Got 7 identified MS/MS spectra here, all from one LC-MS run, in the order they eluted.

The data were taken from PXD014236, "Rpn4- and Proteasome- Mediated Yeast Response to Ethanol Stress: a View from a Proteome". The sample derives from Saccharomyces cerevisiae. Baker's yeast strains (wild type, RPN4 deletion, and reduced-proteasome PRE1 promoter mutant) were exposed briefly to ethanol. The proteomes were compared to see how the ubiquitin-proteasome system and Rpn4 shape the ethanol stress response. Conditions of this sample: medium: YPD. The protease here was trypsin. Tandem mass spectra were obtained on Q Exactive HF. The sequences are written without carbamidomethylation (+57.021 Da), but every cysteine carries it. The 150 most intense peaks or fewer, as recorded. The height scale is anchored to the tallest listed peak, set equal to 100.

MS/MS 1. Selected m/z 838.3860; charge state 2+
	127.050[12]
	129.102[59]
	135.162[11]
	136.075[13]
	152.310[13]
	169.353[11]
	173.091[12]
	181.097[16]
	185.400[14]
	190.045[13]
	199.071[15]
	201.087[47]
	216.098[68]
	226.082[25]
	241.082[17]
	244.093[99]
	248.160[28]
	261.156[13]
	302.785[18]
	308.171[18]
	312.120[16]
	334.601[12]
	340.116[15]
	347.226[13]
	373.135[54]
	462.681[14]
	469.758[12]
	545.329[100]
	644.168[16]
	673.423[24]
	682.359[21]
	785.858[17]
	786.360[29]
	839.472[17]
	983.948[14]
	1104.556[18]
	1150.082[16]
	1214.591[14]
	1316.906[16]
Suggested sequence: NEEAEAEDDKPTVTK [fairly high, 90%]
Mods: none; Elemental formula: C68H110N18O31; Monoisotopic mass: 1674.7584 Da; Precursor error: -0.6 ppm; Bonds covered: 6 of 14; Protein: Nucleolar protein 12 (NOP12, Q08208); Precursor neutral mass: 1674.757 Da; Order not fixed by the main ion series: N1-E2, A4-D9, P11-T12, T14-K15
Assigned peaks: 248.160 (y2); 347.226 (y3); 545.329 (y5); 673.423 (y6); 244.093 (b2); 373.135 (b3); 129.102 (y1-18); 1214.591 (y11-18); 226.082 (b2-18); 216.098 (a2); 173.091 (internal-EA-28); 201.087 (internal-EA)

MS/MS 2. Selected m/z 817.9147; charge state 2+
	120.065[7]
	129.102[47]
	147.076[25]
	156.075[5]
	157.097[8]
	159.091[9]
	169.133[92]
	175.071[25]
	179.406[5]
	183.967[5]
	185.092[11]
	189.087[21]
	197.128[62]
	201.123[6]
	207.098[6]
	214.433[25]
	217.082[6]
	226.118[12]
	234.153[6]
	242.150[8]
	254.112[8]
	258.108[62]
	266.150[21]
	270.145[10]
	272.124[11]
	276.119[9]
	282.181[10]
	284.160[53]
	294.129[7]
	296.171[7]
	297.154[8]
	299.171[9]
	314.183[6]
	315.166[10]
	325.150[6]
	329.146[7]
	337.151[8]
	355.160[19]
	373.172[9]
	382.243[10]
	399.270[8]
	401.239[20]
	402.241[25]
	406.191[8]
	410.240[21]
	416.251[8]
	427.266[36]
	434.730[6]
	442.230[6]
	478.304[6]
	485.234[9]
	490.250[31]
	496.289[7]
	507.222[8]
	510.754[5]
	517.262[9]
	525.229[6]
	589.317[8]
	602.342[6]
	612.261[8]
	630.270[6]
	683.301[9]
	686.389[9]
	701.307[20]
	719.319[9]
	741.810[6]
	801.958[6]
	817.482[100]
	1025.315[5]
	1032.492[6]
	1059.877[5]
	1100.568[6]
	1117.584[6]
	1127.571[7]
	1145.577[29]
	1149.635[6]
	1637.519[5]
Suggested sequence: KNALPSSTSTSAPVSST [fairly high, 90%]
Mods: none; Elemental formula: C67H115N19O28; Monoisotopic mass: 1633.8159 Da; Precursor error: -0.6 ppm; Bonds covered: 6 of 16; Protein: Hsp90 co-chaperone AHA1 (AHA1, Q12449); Precursor neutral mass: 1633.815 Da; Order not fixed by the main ion series: K1-A3, P5-A12, P13-V14
Assigned peaks: 120.065 (y1); 207.098 (y2); 294.129 (y3); 490.250 (y5); 314.183 (b3); 427.266 (b4); 1145.577 (b12); 189.087 (y2-18); 276.119 (y3-18); 226.118 (b2-17); 296.171 (b3-18); 297.154 (b3-17); 410.240 (b4-17); 434.730 (b9-18^2+); 1127.571 (b12-18); 399.270 (a4); 1117.584 (a12); 254.112 (internal-PSS-18); 266.150 (internal-PVS-18); 272.124 (internal-PSS); 282.181 (internal-ALP); 284.160 (internal-PVS); 299.171 (internal-NAL); 373.172 (internal-PSST)

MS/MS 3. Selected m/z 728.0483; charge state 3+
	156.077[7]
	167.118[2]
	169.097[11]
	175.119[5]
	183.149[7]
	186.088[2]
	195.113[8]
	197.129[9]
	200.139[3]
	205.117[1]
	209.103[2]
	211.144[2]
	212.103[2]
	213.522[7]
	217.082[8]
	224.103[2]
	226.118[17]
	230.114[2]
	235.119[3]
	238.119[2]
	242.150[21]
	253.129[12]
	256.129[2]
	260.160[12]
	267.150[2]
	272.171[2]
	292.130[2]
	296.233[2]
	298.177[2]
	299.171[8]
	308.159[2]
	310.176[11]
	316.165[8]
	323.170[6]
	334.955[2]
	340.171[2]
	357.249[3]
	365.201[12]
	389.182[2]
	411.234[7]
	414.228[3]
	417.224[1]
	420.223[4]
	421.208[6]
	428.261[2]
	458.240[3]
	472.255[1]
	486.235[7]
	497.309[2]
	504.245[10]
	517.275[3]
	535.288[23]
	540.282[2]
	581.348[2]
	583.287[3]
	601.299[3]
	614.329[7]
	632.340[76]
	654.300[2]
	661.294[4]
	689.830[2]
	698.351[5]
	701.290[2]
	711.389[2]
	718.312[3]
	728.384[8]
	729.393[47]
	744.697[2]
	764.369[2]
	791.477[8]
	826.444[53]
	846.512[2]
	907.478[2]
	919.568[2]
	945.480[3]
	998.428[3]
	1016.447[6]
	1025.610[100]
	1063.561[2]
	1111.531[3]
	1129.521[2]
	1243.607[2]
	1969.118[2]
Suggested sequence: VKPAFSGSNGPSNLPPPPQYK [fairly high, 90%]
Mods: none; Elemental formula: C100H152N26O29; Monoisotopic mass: 2181.1219 Da; Precursor error: +0.6 ppm; Bonds covered: 8 of 20; Protein: [PSI+] inducibility protein 3 (PIN3, Q06449); Precursor neutral mass: 2181.123 Da; Order not fixed by the main ion series: V1-F5, S6-G10, P11-N13, P18-Q19, Y20-K21
Assigned peaks: 310.176 (y2); 535.288 (y4); 632.340 (y5); 365.201 (y6^2+); 826.444 (y7); 272.171 (b5^2+); 945.480 (b10); 1243.607 (b13); 420.223 (y3-18); 421.208 (y3-17); 517.275 (y4-18); 308.159 (y5-17^2+); 211.144 (b2-17); 292.130 (internal-FSG); 316.165 (internal-PAF); 323.170 (internal-PPQ); 389.182 (internal-PQY); 486.235 (internal-PPQY); 583.287 (internal-PPPQY)

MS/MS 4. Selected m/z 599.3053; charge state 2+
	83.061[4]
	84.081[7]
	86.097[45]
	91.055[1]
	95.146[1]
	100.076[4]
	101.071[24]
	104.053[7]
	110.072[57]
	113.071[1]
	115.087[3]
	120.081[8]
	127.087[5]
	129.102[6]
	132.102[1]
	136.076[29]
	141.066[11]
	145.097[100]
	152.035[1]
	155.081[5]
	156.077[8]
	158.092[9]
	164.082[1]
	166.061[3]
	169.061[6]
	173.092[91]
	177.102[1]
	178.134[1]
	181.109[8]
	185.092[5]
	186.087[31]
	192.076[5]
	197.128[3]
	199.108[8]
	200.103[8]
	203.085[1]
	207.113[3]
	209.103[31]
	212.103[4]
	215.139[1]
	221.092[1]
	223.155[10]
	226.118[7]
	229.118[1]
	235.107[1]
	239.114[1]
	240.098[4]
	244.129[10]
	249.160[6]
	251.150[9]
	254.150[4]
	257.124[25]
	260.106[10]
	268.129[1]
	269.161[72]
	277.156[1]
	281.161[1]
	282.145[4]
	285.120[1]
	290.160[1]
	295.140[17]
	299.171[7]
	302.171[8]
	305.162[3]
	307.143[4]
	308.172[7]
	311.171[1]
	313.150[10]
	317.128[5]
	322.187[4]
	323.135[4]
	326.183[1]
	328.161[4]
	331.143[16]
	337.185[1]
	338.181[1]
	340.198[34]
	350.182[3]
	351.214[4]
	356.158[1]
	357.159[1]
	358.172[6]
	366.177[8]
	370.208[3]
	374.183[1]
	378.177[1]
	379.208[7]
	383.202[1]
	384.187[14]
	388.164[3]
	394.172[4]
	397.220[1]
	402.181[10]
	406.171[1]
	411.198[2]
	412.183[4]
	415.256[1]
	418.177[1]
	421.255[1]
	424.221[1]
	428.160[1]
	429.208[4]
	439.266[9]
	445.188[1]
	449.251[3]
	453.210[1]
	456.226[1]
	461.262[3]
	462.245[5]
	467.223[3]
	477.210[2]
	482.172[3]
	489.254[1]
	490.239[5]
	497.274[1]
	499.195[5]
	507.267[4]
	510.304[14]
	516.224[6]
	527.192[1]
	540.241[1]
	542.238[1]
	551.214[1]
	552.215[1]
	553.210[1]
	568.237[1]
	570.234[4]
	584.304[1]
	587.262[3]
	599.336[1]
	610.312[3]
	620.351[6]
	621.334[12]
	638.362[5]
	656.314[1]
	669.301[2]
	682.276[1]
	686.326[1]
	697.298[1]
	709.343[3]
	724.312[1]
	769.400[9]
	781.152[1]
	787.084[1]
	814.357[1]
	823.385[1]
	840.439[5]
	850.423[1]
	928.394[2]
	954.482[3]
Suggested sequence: TAANAMQAVAHI [high, 99%]
Mods: none; Elemental formula: C50H84N16O16S; Monoisotopic mass: 1196.5972 Da; Precursor error: -1.0 ppm; Bonds covered: 10 of 11; Protein: Elongation factor 3A (YEF3, P16521); Precursor neutral mass: 1196.596 Da; Order not fixed by the main ion series: T1-A2
Assigned peaks: 132.102 (y1); 269.161 (y2); 340.198 (y3); 439.266 (y4); 510.304 (y5); 638.362 (y6); 769.400 (y7); 840.439 (y8); 954.482 (y9); 173.092 (b2); 244.129 (b3); 358.172 (b4); 429.208 (b5); 251.150 (y2-18); 322.187 (y3-18); 421.255 (y4-18); 621.334 (y6-17); 311.171 (y6-17^2+); 155.081 (b2-18); 226.118 (b3-18); 411.198 (b5-18); 412.183 (b5-17); 542.238 (b6-18); 145.097 (a2); 158.092 (internal-AN-28); 181.109 (internal-AH-28); 186.087 (internal-AN); 200.103 (internal-QA); 203.085 (internal-AM); 209.103 (internal-AH); 257.124 (internal-AAN); 260.106 (internal-MQ); 299.171 (internal-QAV); 308.172 (internal-VAH); 317.128 (internal-NAM); 328.161 (internal-AANA); 331.143 (internal-AMQ); 370.208 (internal-QAVA); 379.208 (internal-AVAH); 388.164 (internal-ANAM); 402.181 (internal-AMQA); 445.188 (internal-NAMQ); 86.097 (imm(L/I)); 101.071 (imm(Q)); 104.053 (imm(M)); 110.072 (imm(H))

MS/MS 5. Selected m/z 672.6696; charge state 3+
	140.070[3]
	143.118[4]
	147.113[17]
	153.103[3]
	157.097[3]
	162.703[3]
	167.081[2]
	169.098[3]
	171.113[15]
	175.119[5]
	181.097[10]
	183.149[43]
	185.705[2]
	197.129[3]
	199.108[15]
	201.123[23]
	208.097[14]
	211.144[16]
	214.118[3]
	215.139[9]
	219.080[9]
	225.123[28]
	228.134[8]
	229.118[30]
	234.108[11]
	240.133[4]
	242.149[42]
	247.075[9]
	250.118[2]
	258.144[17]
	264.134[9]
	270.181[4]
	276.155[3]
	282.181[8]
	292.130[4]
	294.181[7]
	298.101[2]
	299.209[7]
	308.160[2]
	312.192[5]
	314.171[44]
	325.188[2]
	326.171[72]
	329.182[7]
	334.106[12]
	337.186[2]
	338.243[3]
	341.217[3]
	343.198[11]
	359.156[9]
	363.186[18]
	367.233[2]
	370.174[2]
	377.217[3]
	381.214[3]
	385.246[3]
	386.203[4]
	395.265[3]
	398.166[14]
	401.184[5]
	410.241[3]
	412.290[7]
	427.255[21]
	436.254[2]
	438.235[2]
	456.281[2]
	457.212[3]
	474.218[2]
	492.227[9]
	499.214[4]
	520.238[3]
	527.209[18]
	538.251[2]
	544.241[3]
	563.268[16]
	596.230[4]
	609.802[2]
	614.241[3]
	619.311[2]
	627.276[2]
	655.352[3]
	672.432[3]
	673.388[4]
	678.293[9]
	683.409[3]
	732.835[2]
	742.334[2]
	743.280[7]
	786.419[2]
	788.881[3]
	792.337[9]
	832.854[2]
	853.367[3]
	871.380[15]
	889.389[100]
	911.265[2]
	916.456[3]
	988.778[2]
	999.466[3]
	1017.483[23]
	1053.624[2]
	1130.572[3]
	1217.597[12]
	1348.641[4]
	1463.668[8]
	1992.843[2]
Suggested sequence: LQTPIDMSLKPNDAESEK [high, 99%]
Mods: none; Elemental formula: C85H142N22O32S; Monoisotopic mass: 2014.9881 Da; Precursor error: -0.6 ppm; Bonds covered: 16 of 17; Protein: Pyruvate decarboxylase isozyme 1 (PDC1, P06169); Precursor neutral mass: 2014.987 Da; Order not fixed by the main ion series: L1-Q2
Assigned peaks: 147.113 (y1); 276.155 (y2); 363.186 (y3); 492.227 (y4); 563.268 (y5); 678.293 (y6); 792.337 (y7); 889.389 (y8); 1017.483 (y9); 1130.572 (y10); 1217.597 (y11); 1348.641 (y12); 1463.668 (y13); 788.881 (y14^2+); 242.149 (b2); 343.198 (b3); 258.144 (y2-18); 474.218 (y4-18); 871.380 (y8-18); 999.466 (y9-18); 225.123 (b2-17); 325.188 (b3-18); 326.171 (b3-17); 171.113 (internal-TP-28); 181.097 (internal-TP-18); 183.149 (internal-PI-28); 199.108 (internal-TP); 201.123 (internal-SL); 211.144 (internal-PI); 219.080 (internal-MS); 229.118 (internal-ID); 247.075 (internal-DM); 294.181 (internal-TPI-18); 312.192 (internal-TPI); 334.106 (internal-DMS); 398.166 (internal-PNDA); 457.212 (internal-PIDM); 527.209 (internal-PNDAE); 544.241 (internal-PIDMS); 614.241 (internal-PNDAES)

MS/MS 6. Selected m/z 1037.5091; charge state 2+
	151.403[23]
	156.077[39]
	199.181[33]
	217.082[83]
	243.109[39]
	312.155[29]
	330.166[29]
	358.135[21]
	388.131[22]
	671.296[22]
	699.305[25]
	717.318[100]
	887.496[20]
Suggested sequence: SEIIDTVTQIWAPYVDSH [fairly high, 90%]
Mods: none; Elemental formula: C94H140N22O31; Monoisotopic mass: 2073.0055 Da; Precursor error: -0.9 ppm; Bonds covered: 6 of 17; Protein: Pantoate--beta-alanine ligase (PAN6, P40459); Precursor neutral mass: 2073.004 Da; Order not fixed by the main ion series: S1-E2, I4-A12, P13-V15
Assigned peaks: 156.077 (y1); 243.109 (y2); 358.135 (y3); 717.318 (y6); 217.082 (b2); 330.166 (b3); 699.305 (y6-18); 312.155 (b3-18)

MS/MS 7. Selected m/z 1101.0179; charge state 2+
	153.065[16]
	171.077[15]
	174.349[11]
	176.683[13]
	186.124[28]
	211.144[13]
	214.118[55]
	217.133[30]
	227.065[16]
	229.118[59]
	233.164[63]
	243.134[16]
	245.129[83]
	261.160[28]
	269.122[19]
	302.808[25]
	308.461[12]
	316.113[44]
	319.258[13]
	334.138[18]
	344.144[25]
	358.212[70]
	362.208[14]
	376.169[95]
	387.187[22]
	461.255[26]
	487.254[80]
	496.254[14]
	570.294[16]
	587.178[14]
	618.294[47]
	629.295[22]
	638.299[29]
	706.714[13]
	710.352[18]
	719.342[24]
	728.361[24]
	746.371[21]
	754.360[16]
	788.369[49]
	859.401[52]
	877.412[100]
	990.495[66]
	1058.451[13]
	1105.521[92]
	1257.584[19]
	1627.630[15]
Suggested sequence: MPFLETSALDSTNVEDAFLT [fairly high, 90%]
Mods: none; Elemental formula: C97H149N21O35S; Monoisotopic mass: 2200.0246 Da; Precursor error: -1.5 ppm; Bonds covered: 6 of 19; Protein: GTP-binding protein YPT1 (YPT1, P01123); Precursor neutral mass: 2200.021 Da; Order not fixed by the main ion series: M1-F3, L4-E5, S7-A8, S11-T20
Assigned peaks: 376.169 (b3); 618.294 (b5); 719.342 (b6); 877.412 (b8); 990.495 (b9); 1105.521 (b10); 362.208 (y3-18); 788.369 (b7-18); 859.401 (b8-18); 316.113 (internal-EDA); 334.138 (internal-DAF); 344.144 (internal-VED); 358.212 (internal-PFL); 387.187 (internal-SALD); 487.254 (internal-PFLE)